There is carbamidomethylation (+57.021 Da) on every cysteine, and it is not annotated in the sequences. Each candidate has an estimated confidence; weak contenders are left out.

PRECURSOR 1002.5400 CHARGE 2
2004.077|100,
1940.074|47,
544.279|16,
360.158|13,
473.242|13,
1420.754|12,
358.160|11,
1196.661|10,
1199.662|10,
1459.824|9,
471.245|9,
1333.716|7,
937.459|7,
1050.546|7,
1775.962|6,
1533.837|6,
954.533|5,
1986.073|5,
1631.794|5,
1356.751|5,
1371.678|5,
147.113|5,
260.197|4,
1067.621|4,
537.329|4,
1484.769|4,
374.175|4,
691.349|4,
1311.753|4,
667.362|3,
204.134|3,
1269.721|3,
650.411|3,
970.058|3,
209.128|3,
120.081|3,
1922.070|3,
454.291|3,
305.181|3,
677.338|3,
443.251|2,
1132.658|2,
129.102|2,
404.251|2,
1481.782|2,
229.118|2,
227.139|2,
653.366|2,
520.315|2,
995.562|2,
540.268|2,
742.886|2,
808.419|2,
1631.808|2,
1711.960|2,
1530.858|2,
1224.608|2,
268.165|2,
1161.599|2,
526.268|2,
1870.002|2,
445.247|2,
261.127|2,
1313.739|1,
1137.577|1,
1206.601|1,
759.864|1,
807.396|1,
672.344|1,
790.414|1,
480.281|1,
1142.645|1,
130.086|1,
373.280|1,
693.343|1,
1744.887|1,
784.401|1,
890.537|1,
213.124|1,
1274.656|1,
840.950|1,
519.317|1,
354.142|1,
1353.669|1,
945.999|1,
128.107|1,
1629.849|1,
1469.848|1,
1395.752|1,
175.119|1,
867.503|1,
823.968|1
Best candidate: IDEILSHEISSFLM[Oxidation]LIK
Probability: 99%
Modified residues: oxidation on M14
Elemental formula: C91H150N20O28S
Precursor error: +0.3 ppm
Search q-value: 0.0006
Order not fixed by the main ion series: none
Fragment matches:
mz,ion
120.081,F immonium
129.102,y1-H2O+
130.086,y1-NH3+
147.113,y1+
229.118,b2+
260.197,y2+
354.142,int(SHE)
358.160,b3+
373.280,y3+
443.251,a4+
471.245,b4+
520.315,y4+
667.362,y11++
677.338,b12-H2O++
742.886,b13++
790.414,b7-H2O+
807.396,b14-H2O++
808.419,b7+
823.968,y14++
867.503,y7+
890.537,y8-CH4SO+
937.459,b8+
945.999,y16++
954.533,y8+
1050.546,b9+
1067.621,y9+
1132.658,y10-CH4SO+
1137.577,b10+
1196.661,y10+
1206.601,b11-H2O+
1224.608,b11+
1269.721,y11-CH4SO+
1333.716,y11+
1353.669,b12-H2O+
1356.751,y12-CH4SO+
1371.678,b12+
1420.754,y12+
1484.769,b13+
1533.837,y13+
1631.794,b14+
1711.960,y15-CH4SO+
1744.887,b15+
1775.962,y15+
2004.077,p+

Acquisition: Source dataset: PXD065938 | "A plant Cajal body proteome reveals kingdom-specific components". The sample was obtained from Nicotiana benthamiana. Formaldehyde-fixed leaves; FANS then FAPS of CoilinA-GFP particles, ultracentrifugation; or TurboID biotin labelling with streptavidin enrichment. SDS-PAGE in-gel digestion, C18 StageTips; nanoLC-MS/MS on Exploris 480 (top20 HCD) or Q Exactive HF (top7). Recorded for this sample: material: leaf nuclear fractions and isolated Cajal bodies; extract: fluorescence-activated sorted nuclei and particles, crosslink reversed; method: label-free, Orbitrap Exploris 480, top20 HCD; pooled peak list. The protease here was trypsin. Peaks come from MaxQuant's processed lists, in which most multiply charged fragments are given as 1+.